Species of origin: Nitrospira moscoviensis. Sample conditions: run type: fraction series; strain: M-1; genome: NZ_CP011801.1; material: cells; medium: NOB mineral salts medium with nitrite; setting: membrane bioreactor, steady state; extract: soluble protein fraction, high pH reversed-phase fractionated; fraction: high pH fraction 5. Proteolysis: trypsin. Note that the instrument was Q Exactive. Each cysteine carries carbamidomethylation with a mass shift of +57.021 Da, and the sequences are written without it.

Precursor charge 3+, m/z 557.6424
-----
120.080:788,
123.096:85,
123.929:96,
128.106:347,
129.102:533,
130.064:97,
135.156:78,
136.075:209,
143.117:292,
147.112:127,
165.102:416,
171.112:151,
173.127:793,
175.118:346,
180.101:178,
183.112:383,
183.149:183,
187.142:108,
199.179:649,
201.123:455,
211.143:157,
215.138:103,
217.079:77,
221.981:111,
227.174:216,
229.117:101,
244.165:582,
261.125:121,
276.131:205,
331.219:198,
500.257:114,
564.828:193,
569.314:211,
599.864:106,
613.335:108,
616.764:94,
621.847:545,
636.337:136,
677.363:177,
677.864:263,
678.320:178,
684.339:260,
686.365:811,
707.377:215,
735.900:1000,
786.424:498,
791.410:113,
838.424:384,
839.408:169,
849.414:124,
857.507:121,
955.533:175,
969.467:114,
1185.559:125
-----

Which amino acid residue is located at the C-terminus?
Arginine, written R.

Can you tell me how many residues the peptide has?
Its length is 15 residues.

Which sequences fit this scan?
VTVENGVLTLQGERR, probability 0.99

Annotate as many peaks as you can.
y1 = 175.118, y2 = 331.219, y10 2+ = 564.828, y11 2+ = 621.847, y12 2+ = 686.365, y13 2+ = 735.900, y14 2+ = 786.424, b2 = 201.123, y4-NH3 = 500.257, y8-NH3 = 955.533, y11-NH3 2+ = 613.335, y12-H2O 2+ = 677.363, b2-H2O = 183.112, a2 = 173.127, int(LT-CO) = 187.142, int(LT) = 215.138, int(VE) = 229.117, y12-H2O 2+ iso1 = 677.864

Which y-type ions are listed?
y1, y2, y10, y11, y12, y13 and y14.

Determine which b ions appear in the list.
b2.

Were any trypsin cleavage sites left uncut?
Yes, 1: after R14.

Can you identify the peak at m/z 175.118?
That's y1 at m/z 175.118, in other words the last residue (R), charge 1+.